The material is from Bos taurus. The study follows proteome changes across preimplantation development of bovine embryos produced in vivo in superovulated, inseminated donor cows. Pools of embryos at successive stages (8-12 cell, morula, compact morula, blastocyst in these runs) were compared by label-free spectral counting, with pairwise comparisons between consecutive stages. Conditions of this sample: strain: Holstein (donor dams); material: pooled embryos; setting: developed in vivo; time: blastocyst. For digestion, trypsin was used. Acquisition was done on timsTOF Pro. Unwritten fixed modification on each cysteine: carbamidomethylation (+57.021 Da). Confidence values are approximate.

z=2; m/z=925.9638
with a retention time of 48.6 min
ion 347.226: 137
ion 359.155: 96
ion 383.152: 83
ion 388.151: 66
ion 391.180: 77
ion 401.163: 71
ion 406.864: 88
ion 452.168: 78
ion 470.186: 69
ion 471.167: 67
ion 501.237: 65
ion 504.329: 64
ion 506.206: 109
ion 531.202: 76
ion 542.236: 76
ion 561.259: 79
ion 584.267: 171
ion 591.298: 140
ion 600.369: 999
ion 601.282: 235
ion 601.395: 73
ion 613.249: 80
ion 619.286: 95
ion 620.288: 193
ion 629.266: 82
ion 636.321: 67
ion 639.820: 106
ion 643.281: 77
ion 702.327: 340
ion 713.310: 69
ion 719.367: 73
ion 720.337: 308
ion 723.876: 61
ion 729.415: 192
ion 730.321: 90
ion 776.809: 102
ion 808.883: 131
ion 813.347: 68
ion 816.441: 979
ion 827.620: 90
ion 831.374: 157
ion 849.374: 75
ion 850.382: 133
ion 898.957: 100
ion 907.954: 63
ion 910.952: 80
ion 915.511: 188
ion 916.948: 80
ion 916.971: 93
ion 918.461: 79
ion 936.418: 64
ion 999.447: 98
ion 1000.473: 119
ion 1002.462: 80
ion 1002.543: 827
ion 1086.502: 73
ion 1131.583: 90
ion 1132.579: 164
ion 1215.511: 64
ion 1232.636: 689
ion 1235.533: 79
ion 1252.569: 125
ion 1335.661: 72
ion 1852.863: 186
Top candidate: TSTESLTESVSEPGVTVK
Conf.: almost certain
Chemical formula: C77H131N19O33
Monoisotopic mass: 1849.9157 Da
Error: -1.4 ppm
Explained intensity: 58%
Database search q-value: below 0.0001
Protein's organism: Bos taurus
Stretches of unproven order: T1-S5, P13-V15, T16-K18
Marked peaks: 347.226 is y3 | 401.163 is b4-H2O | 506.206 is b5 | 591.298 is a6 | 600.369 is y6 | 601.282 is b6-H2O | 619.286 is b6 | 702.327 is b7-H2O | 720.337 is b7 | 729.415 is y7 | 816.441 is y8 | 831.374 is b8-H2O | 849.374 is b8 | 915.511 is y9 | 916.948 is precursor-H2O²⁺ | 936.418 is b9 | 1002.543 is y10 | 1131.583 is y11 | 1232.636 is y12